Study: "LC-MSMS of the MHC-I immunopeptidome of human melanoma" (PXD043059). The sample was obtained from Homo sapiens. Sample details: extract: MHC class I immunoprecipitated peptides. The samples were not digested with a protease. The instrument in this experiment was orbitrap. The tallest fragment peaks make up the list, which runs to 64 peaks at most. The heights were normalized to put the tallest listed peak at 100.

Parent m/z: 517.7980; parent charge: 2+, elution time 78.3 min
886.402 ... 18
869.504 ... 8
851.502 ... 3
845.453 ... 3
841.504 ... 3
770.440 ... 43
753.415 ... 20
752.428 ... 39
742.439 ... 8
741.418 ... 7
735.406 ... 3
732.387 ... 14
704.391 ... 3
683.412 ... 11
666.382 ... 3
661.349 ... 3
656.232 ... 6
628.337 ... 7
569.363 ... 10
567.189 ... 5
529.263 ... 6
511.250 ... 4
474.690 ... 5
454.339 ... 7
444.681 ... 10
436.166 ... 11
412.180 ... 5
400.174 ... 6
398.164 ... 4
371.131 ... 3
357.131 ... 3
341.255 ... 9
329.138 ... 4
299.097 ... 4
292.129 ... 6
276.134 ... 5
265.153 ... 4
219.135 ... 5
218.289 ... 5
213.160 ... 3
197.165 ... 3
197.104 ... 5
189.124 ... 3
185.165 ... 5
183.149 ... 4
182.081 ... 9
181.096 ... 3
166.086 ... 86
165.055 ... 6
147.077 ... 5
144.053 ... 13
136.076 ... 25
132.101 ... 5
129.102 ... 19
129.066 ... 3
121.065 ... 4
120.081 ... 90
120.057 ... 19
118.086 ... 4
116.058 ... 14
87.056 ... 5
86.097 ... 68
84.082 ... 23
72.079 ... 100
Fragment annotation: 166.086 (y1 +F) | 265.153 (y2 +V) | 341.255 (b3 +KIV) | 454.339 (b4 +L) | 569.363 (b5 +D) | 683.412 (b6 +N) | 770.440 (b7 +S) | 869.504 (b8 +V) | 666.382 (b6-NH3) | 752.428 (b7-H2O) | 753.415 (b7-NH3) | 851.502 (b8-H2O) | 185.165 (internal IV-CO) | 213.160 (internal IV) | 72.079 (imm V) | 84.082 (imm K-NH3) | 86.097 (imm L/I) | 87.056 (imm N) | 120.081 (imm F)
Rank 1: KIVLDNSVF
Reliability: confident
Other candidates: none
Modified residues: none
Backbone bonds with an ion: 6 of 8
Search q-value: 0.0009
Order taken from the database: K1-V3